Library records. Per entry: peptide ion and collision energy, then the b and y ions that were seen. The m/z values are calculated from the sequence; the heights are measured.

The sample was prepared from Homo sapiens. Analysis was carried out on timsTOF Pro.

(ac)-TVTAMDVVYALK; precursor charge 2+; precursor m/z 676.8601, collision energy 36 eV
	1209.655 35 (y11)
	1110.586 100 (y10)
	1009.539 51 (y9)
	938.502 84 (y8)
	807.461 49 (y7)
	760.355 59 (b7)
	692.434 61 (y6)
	661.286 12 (b6)
	593.366 57 (y5)
	494.297 97 (y4)
	415.219 63 (b4)
	331.234 65 (y3)
	243.134 88 (b2)

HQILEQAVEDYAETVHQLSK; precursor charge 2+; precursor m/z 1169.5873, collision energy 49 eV
	1419.675 28 (y12)
	1290.632 27 (y11)
	1175.605 67 (y10)
	1163.569 47 (b10)
	1048.542 27 (b9)
	919.500 45 (b8)
	820.431 47 (b7)
	812.462 66 (y7)
	749.394 100 (b6)
	711.415 46 (y6)
	621.336 52 (b5)
	612.346 68 (y5)
	492.293 92 (b4)
	379.209 96 (b3)
	266.125 72 (b2)

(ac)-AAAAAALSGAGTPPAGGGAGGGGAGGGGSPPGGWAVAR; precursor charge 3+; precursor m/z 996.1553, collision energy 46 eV
	1595.767 9 (y20)
	1524.730 12 (y19)
	1353.666 18 (y16)
	1225.607 15 (y14)
	1203.071 14 (y31++)
	1168.586 10 (y13)
	1159.555 16 (y30++)
	1111.564 11 (y12)
	1095.525 35 (y28++)
	1067.015 15 (y27++)
	1054.543 24 (y11)
	1016.491 47 (y26++)
	997.521 9 (y10)
	967.964 38 (y25++)
	955.484 22 (b12)
	910.489 28 (y9)
	883.919 19 (y23++)
	855.409 18 (y22++)
	854.437 9 (b11)
	813.437 19 (y8)
	798.387 11 (y20++)
	797.415 18 (b10)
	726.378 27 (b9)
	716.384 19 (y7)
	669.357 20 (b8)
	659.362 6 (y6)
	602.341 13 (y5)
	582.325 63 (b7)
	556.286 19 (y12++)
	469.241 73 (b6)
	455.748 58 (y9++)
	416.262 14 (y4)
	407.222 23 (y8++)
	398.203 100 (b5)
	345.224 18 (y3)
	327.166 40 (b4)
	256.129 46 (b3)
	246.156 21 (y2)

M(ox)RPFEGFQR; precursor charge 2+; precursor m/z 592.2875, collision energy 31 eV
	881.397 24 (b7)
	880.431 100 (y7)
	783.378 71 (y6)
	734.329 50 (b6)
	677.308 41 (b5)
	636.310 67 (y5)
	507.267 42 (y4)
	304.144 41 (b2)

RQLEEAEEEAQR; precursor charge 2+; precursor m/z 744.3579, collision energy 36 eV
	1331.607 35 (y11)
	1203.549 13 (y10)
	1114.501 12 (b9)
	1090.465 53 (y9)
	985.458 46 (b8)
	856.416 57 (b7)
	832.380 32 (y7)
	727.373 51 (b6)
	656.336 11 (b5)
	632.300 34 (y5)
	527.294 33 (b4)
	503.257 78 (y4)
	398.251 100 (b3)
	374.215 24 (y3)
	303.178 80 (y2)

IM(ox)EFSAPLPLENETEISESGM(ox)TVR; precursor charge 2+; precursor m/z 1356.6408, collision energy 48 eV
	1358.666 71 (b12)
	1244.623 100 (b11)
	995.483 60 (y9)
	905.444 83 (b8)
	882.399 66 (y8)
	795.367 17 (y7)
	695.307 42 (b6)
	666.324 72 (y6)
	624.270 91 (b5)
	579.292 85 (y5)
	537.238 95 (b4)
	375.235 95 (y3)

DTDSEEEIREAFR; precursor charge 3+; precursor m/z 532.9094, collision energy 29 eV
	920.495 10 (y7)
	741.347 31 (y12++)
	690.823 80 (y11++)
	677.226 18 (b6)
	633.310 100 (y10++)
	589.794 70 (y9++)
	548.183 19 (b5)
	538.231 22 (b9++)
	525.272 29 (y8++)
	522.267 25 (y4)
	460.751 25 (y7++)
	419.141 16 (b4)
	396.230 23 (y6++)
	393.224 24 (y3)
	339.688 41 (y5++)
	332.109 22 (b3)
	322.187 18 (y2)